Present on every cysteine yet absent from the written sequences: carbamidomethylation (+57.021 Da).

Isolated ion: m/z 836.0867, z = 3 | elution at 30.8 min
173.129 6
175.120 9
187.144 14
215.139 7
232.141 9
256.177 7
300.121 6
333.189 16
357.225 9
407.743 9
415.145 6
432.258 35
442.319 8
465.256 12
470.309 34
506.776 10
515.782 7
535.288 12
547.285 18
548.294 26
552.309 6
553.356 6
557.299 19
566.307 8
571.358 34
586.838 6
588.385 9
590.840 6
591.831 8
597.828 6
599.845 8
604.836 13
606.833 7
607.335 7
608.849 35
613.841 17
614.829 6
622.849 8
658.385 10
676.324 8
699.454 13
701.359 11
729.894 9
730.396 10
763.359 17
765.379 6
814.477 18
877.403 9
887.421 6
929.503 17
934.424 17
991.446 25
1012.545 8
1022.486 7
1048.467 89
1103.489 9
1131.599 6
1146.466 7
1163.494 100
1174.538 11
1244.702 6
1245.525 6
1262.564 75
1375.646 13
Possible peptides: {"RVTITKDDTTIVDGGGNSEDVTGR": "99%"}
Mods: none
Elemental formula: C101H172N32O42
Calculated mass: 2505.2307 Da
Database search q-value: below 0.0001
Observed mass: 2505.238 Da
Peak identities:
  175.120 y1+
  187.144 internal-TI-CO
  215.139 internal-TI
  232.141 y2+
  256.177 b2+
  333.189 y3+
  357.225 b3+
  407.743 b7++
  432.258 y4+
  465.256 b8++
  470.309 b4+
  506.776 b9-H2O++
  515.782 b9++
  547.285 y5+
  557.299 b10-H2O++
  566.307 b10++
  571.358 b5+
  613.841 b11-H2O++
  622.849 b11++
  676.324 y6+
  699.454 b6+
  729.894 b13++
  730.396 b13++ isotope
  763.359 y7+
  814.477 b7+
  877.403 y8+
  929.503 b8+
  934.424 y9+
  991.446 y10+
  1012.545 b9-H2O+
  1048.467 y11+
  1131.599 b10+
  1146.466 y12-NH3+
  1163.494 y12+
  1245.525 y13-NH3+
  1262.564 y13+
  1375.646 y14+

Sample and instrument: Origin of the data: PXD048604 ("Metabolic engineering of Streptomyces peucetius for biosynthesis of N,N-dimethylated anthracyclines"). The sample is from Streptomyces peucetius subsp. caesius. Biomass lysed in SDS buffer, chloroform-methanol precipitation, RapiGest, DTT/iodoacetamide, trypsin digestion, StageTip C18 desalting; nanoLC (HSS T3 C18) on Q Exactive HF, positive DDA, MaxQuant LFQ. Proteins were cut into peptides with trypsin. Instrument and fragmentation method: Q Exactive HF, HCD.